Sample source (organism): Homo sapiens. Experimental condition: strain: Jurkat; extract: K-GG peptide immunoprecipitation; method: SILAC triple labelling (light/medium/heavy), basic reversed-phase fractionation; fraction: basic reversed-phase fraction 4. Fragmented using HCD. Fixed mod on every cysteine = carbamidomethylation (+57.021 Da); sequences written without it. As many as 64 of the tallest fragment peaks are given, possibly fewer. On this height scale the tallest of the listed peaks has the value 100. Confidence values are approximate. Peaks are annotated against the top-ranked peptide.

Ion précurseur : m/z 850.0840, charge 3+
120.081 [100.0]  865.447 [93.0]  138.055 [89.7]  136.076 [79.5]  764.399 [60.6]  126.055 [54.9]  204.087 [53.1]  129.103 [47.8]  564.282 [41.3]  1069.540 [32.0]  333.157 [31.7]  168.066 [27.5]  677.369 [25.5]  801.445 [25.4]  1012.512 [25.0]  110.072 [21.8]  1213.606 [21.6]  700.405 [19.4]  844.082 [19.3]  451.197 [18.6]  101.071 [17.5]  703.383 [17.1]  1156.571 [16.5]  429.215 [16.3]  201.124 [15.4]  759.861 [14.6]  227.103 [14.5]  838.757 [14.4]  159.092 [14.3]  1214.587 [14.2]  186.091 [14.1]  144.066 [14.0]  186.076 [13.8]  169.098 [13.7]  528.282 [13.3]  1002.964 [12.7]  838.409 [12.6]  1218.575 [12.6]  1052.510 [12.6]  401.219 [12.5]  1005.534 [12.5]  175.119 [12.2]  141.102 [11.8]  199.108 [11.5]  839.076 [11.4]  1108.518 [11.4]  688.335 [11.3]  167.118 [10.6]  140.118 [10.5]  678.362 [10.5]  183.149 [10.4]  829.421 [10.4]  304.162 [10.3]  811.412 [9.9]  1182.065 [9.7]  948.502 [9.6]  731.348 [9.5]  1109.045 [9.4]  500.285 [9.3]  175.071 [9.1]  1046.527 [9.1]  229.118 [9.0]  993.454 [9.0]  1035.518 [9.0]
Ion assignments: y1 at 175.119, y2 at 304.162, y3 at 451.197, y4 at 564.282, y5 at 677.369, y6 at 764.399, y7 at 865.447, y8 at 1012.512, y9 at 1069.540, y10 at 1156.571, y11 at 1213.606, y22^2+ at 1182.065, b2 at 186.091, b3 at 333.157, y4-CH4SO at 500.285, y6-CH4SO at 700.405, y7-CH4SO at 801.445, y9-CH4SO at 1005.534, y9-NH3 at 1052.510, y19-H2O^2+ at 993.454, b4-NH3 at 429.215, b5-NH3 at 528.282, b9-NH3 at 1046.527, b14-NH3^2+ at 688.335, b15-H2O^2+ at 731.348, b16-H2O^2+ at 759.861, a1 at 101.071, prec-H2O^3+ at 844.082, internal SL at 201.124, imm. H at 110.072, imm. F at 120.081
Best match: QGFLVFHSFGGGTGSGFTSLLM(ox)ER, 99%
Mods: oxidation on M22 | Calculated monoisotopic mass: 2547.2216 Da | Precursor error: +3.3 ppm | Explained intensity: 53% | Stretches of unproven order: Q1-G2, L4-T13